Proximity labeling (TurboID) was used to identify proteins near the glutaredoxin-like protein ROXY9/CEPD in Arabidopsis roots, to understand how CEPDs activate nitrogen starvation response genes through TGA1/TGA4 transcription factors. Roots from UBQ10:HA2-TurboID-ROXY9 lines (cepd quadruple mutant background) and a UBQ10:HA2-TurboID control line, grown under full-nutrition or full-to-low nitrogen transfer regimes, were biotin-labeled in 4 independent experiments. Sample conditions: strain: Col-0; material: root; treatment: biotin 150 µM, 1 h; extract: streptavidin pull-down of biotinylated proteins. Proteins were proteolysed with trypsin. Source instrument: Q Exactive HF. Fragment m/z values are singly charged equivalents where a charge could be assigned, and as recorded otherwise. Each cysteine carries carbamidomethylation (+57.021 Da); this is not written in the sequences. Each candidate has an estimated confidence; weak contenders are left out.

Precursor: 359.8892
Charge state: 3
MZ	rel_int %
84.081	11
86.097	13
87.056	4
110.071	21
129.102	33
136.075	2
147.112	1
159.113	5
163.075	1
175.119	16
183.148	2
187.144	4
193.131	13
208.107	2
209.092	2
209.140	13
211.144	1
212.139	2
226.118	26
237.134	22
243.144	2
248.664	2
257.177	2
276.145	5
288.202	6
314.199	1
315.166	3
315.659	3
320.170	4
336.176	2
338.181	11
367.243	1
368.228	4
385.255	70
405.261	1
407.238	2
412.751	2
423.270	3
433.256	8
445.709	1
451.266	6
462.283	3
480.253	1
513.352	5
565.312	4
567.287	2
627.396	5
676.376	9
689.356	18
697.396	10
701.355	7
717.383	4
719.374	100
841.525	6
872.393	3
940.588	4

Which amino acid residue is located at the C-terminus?
Arginine, i.e. R.

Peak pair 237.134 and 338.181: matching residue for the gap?
The difference is 101.047, which corresponds to threonine (T), residue mass 101.048.

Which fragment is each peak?
175.119 y1 +R; 288.202 y2 +I; 385.255 y3 +P; 193.131 y3(2+); 513.352 y4 +K; 257.177 y4(2+); 627.396 y5 +N; 314.199 y5(2+); 841.525 y7 +TI; 940.588 y8 +V; 237.134 b2 +HV; 338.181 b3 +T; 451.266 b4 +I; 565.312 b5 +N; 367.243 y3-H2O; 368.228 y3-NH3; 248.664 y4-NH3(2+); 412.751 y7-NH3(2+); 462.283 y8-NH3(2+); 320.170 b3-H2O; 433.256 b4-H2O; 676.376 b6-NH3; 209.140 a2; 423.270 a4; 183.148 int(PI-CO); 211.144 int(PI); 243.144 int(NK); 84.081 imm K-NH3; 86.097 imm L/I; 87.056 imm N; 110.071 imm H

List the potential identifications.
HVTINKPIR
Posterior probability: 99%